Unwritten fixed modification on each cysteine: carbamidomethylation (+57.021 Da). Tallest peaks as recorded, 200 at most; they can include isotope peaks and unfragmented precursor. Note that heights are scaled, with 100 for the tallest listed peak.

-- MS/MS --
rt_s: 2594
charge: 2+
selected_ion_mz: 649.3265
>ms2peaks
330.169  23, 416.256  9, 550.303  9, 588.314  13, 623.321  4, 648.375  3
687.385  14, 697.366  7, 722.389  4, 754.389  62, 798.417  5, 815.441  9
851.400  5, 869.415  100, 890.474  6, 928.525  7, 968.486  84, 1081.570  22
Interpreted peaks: 550.303: y4; 697.366: y5; 754.389: y6; 869.415: y7; 968.486: y8; 1081.570: y9; 330.169: b3; 851.400: y7-H2O
Leading candidate: TDIVDGFFLDR [0.99]
Modifications: none | Elemental formula: C59H88N14O19 | Calculated mass: 1296.6350 Da | Precursor error: +2.6 ppm | Explained intensity: 81% | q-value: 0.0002 | Observed mass: 1296.638 Da | Residues the ladder does not order: T1-D2, F8-R11

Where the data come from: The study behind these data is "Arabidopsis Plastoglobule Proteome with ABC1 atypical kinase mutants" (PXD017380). Taxon: Arabidopsis thaliana. The study asks how loss of ABC1 atypical kinases changes the protein composition of chloroplast plastoglobules and thylakoids in Arabidopsis. Wild type and null mutants abc1k1, abc1k3 and abc1k6 were grown on soil, and plastoglobule and thylakoid proteins were separated on two gels (biological replicates). Each lane was cut into gel slices and analysed by label-free LC-MS/MS. Sample details: strain: Col-0; time: 2.5 weeks growth; medium: soil, 16 hour photoperiod. Proteins were proteolysed with trypsin. Source instrument: Q Exactive.